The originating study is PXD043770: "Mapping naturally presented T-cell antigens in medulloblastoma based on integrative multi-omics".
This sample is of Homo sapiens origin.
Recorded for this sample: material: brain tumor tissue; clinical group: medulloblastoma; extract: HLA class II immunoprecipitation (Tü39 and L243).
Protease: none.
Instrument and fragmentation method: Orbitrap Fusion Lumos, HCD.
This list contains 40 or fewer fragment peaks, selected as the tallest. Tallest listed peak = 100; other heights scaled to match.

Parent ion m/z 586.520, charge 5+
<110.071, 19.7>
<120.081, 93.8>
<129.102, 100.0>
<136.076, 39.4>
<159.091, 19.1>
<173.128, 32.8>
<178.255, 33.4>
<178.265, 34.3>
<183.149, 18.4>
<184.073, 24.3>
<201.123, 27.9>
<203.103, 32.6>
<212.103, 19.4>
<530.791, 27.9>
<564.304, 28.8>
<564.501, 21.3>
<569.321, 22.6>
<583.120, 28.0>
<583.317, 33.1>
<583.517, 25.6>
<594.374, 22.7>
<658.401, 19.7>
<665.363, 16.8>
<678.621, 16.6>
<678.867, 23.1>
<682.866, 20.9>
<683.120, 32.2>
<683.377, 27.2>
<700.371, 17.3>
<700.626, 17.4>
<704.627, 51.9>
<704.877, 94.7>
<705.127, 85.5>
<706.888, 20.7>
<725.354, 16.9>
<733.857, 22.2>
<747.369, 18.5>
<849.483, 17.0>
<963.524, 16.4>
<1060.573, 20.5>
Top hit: LSAKMREWFSETFQKVKEKLKIDS
Assignment confidence: 60%
Other contenders: something unlisted [40%]
Fragment assignments: [(120.081, "imm F"), (159.091, "imm W"), (173.128, "a2"), (201.123, "b2"), (583.120, "parent-NH3^5"), (583.317, "parent-NH3^5 13C"), (583.517, "parent-NH3^5 13C2"), (594.374, "y10++"), (658.401, "y11++"), (725.354, "b12-NH3++"), (733.857, "b12++")]